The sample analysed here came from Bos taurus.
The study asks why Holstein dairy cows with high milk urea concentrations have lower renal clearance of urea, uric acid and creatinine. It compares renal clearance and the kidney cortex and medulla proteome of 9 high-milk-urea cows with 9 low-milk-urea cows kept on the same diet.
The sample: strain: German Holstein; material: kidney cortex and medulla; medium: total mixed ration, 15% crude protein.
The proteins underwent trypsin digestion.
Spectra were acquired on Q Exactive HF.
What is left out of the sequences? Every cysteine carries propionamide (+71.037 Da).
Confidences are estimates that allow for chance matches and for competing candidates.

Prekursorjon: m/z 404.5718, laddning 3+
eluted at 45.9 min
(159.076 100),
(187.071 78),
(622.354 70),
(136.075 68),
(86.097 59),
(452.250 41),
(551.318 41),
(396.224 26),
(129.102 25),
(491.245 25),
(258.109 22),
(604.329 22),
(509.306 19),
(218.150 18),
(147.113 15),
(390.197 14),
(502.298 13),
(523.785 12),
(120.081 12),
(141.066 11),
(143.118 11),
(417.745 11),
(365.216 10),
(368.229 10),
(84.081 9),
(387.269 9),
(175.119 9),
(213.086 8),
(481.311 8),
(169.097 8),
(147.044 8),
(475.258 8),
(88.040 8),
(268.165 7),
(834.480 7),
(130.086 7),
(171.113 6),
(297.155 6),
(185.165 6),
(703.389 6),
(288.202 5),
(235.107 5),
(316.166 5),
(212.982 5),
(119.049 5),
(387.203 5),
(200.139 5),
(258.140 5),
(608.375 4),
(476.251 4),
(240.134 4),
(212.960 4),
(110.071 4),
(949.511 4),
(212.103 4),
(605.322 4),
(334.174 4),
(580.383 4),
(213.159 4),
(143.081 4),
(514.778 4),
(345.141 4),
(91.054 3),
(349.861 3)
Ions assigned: 86.10 is imm(L/I), 396.22 is b5, 129.10 is y1-H2O, 491.25 is y5, 604.33 is y6, 509.31 is b6, 147.11 is y1, 390.20 is y4, 368.23 is a5, 84.08 is imm(K-NH3), 481.31 is a6, 169.10 is b2, 268.17 is b3, 130.09 is y1-NH3, 608.38 is b7, 580.38 is a7, 345.14 is internal TGGE
Proposed sequence: PAVGAIVLTGGEK
Estimated probability: 99%
Calculated monoisotopic mass: 1210.6921 Da; Mass error: +1.2 ppm; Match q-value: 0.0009; Measured neutral mass: 1210.694 Da; Order taken from the database: P1-A2, G4-A5, G10-E12